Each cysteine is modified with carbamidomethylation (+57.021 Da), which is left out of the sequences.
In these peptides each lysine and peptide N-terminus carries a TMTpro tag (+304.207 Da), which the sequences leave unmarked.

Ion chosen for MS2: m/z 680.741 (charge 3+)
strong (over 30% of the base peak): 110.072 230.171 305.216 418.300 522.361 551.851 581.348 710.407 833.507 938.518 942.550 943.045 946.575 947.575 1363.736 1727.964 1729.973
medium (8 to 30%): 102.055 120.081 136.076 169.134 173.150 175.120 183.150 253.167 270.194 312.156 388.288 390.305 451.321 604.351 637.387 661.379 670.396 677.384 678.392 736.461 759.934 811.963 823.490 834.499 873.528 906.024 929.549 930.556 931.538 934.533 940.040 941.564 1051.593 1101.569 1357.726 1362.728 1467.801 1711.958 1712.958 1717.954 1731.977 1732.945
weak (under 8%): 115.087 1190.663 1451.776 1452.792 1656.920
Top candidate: IYELDLRPVDAK
P(correct): 99%
Modified residues: only the fixed ones; Share of listed intensity explained: 41%; Protein match: Rho GTPase-activating protein 5 (Arhgap5, P97393); Location: 629-640; Neutral mass: 2039.201 Da; Residues whose order the peaks leave open: Y2-E3
Peak identities: 102.06 = imm E | 136.08 = imm Y | 253.17 = y2-NH3++ | 305.22 = tag ion | 312.16 = int(PVD) | 390.31 = a1 | 418.30 = b1 | 451.32 = y1 | 522.36 = y2 | 551.85 = y7++ | 604.35 = b7++ | 637.39 = y3 | 710.41 = b3 | 736.46 = y4 | 759.93 = b10++ | 811.96 = y11++ | 823.49 = b4 | 833.51 = y5 | 938.52 = b5 | 1051.59 = b6 | 1190.66 = b7-NH3

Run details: In terms of species, the sample is from Mus musculus. The sample: material: medial prefrontal cortex. Digested with trypsin. Measurements were performed with Orbitrap Fusion Lumos as the instrument.